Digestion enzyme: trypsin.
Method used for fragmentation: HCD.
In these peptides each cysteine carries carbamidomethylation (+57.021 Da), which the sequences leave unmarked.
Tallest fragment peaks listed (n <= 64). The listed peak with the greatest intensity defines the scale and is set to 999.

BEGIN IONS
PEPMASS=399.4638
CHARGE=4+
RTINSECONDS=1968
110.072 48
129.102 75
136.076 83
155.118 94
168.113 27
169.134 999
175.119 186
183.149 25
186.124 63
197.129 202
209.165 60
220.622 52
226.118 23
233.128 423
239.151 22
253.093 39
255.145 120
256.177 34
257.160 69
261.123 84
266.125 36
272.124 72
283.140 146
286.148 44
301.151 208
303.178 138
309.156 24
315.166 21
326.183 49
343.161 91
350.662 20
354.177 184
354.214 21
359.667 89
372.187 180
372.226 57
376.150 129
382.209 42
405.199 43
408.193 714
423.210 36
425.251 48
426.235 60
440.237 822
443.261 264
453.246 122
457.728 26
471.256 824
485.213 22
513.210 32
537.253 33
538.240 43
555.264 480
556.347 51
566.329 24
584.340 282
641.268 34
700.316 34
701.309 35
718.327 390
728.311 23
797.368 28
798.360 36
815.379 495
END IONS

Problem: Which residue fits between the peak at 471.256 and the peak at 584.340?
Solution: Difference 113.084, in line with leucine or isoleucine (L/I) (residue mass 113.084).

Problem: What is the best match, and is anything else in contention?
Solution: KGDVALPVPYDHQR
Posterior probability: 99%
Not ruled out: none close

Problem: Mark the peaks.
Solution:
ion	m/z
imm H	110.07
imm Y	136.08
b2-H2O	168.11
int(PV-CO)	169.13
y1	175.12
b2	186.12
int(PV)	197.13
y3++	220.62
int(PY-CO)	233.13
int(DH)	253.09
int(PY)	261.12
int(HQ)	266.13
int(GDV)	272.12
b3-H2O	283.14
y2-NH3	286.15
b3	301.15
y2	303.18
int(GDVA)	343.16
y5-H2O++	350.66
y5++	359.67
int(PYD)	376.15
b4-H2O	382.21
y6++	408.19
y3-NH3	423.21
y3	440.24
a5	443.26
b5-H2O	453.25
y7++	457.73
b5	471.26
int(PYDH)	513.21
y4-H2O	537.25
y4-NH3	538.24
y4	555.26
a6	556.35
b6-H2O	566.33
b6	584.34
int(PYDHQ)	641.27
y5-H2O	700.32
y5	718.33
y6-H2O	797.37
y6-NH3	798.36
y6	815.38

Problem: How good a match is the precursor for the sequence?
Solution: m/z calculated: 399.4639. Resulting error: -0.2 ppm.

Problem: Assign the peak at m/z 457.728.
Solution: At m/z 457.728 the ion is y7++, which denotes the last 7 residues (VPYDHQR), charge 2+.